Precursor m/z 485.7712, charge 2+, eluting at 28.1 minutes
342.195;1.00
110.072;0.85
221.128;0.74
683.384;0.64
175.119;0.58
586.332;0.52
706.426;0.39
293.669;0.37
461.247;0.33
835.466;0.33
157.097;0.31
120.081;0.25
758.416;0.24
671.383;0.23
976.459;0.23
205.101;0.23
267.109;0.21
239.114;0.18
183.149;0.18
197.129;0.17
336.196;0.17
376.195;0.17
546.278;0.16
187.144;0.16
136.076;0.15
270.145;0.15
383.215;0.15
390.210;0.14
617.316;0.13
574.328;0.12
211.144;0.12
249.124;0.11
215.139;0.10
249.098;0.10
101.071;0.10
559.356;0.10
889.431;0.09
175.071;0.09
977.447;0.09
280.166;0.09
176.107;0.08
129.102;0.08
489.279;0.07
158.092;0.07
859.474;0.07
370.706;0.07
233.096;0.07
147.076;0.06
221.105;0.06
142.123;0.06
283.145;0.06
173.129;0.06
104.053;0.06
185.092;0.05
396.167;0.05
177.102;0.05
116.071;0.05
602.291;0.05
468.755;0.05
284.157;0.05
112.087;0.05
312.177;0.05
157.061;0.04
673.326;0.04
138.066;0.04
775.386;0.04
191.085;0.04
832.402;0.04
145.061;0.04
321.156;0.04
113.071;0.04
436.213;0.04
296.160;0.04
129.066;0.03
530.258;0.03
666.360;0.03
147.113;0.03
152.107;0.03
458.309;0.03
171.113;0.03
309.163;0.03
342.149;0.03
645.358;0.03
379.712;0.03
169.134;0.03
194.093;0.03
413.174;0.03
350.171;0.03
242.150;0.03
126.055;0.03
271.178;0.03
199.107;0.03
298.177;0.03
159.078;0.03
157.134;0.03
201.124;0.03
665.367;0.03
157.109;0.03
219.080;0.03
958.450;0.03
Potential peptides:
#1 SSLPPIGGSR	0.99
Modifications: none
Calculated monoisotopic mass: 969.5243 Da
Error: +3.6 ppm
Intensity explained: 31%
Cleavages seen: 6 of 9
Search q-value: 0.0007
Protein's organism: Chlamydomonas reinhardtii
Residues the ladder does not order: G7-S9
Identified fragments: 112.087 R-NH3 immonium | 147.076 a_2 | 157.061 b_2-H2O | 157.109 y_1-H2O | 158.092 y_1-NH3 | 175.071 b_2 | 175.119 y_1 | 270.145 b_3-H2O | 280.166 int(SLP-H2O) | 293.669 y_6++ | 298.177 int(SLP) | 342.195 y_7++ | 376.195 y_4 | 489.279 y_5 | 586.332 y_6 | 665.367 y_7-H2O | 666.360 y_7-NH3 | 683.384 y_7
Looks chimeric with: HEFTAVLR (2+, m/z 486.77): 267.109 b_2 | 458.309 y_4 | 559.356 y_5 | 706.426 y_6 | 835.466 y_7

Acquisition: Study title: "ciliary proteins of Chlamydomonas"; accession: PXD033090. The sample comes from Chlamydomonas reinhardtii. Sample conditions: strain: 21gr (CC-1690, mt+); genotype: wild type; material: cilia. Digestion was done with trypsin. Setup: Q Exactive HF, HCD.